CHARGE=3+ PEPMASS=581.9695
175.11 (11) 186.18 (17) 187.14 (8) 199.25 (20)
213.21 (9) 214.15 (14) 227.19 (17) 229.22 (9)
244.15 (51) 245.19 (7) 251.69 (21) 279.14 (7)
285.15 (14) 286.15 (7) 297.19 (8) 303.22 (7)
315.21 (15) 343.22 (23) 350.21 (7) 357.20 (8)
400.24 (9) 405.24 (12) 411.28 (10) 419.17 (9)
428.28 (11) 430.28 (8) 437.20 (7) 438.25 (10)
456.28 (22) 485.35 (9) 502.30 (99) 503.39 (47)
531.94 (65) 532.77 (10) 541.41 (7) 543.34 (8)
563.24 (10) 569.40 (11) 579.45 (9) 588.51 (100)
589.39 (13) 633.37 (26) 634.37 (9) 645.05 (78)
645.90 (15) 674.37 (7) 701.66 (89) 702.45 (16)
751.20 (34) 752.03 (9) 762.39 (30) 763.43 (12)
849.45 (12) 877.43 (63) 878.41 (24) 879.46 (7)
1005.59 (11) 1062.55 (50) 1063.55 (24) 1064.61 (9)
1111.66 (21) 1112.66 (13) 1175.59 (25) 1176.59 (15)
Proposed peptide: GGEVLILGKDEMPTER (prob. 99%)
Formula: C74H126N20O26S
Calculated monoisotopic mass: 1742.8873 Da
Share of listed intensity explained: 73%
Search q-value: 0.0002
Residues whose order the peaks leave open: G2-E3, T14-E15
Assignments:
mz,ion
588.51,y10^2
502.30,y4
701.66,y12^2
645.05,y11^2
531.94,y9^2
877.43,y7
244.15,b3
1062.55,y9
751.20,y13^2
762.39,y6
633.37,y5
1175.59,y10
1063.55,y9+i
878.41,y7+i
343.22,b4
456.28,b5
251.69,y4^2
1111.66,b11
1176.59,y10+i
315.21,a4
1112.66,b11+i
763.43,y6+i
405.24,y3
569.40,b6
175.11,y1
1005.59,y8
428.28,a5
563.24,y15^3
438.25,b5-H2O
634.37,y5+i
579.45,y10-H2O^2
541.41,a6

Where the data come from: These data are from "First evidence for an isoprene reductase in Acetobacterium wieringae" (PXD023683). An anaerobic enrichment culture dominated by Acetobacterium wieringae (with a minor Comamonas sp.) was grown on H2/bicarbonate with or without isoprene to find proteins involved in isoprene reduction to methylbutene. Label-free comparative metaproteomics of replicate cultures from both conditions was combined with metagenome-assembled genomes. Conditions of this sample: organism: enrichment culture (Acetobacterium wieringae and Comamonas sp.); material: cells; medium: H2/bicarbonate minimal medium; treatment: no isoprene; time: 10 days. Enzyme: trypsin. The instrument was Orbitrap Fusion Lumos, and the fragmentation method was HCD. Low-resolution MS/MS; allow 0.5 m/z on fragment masses.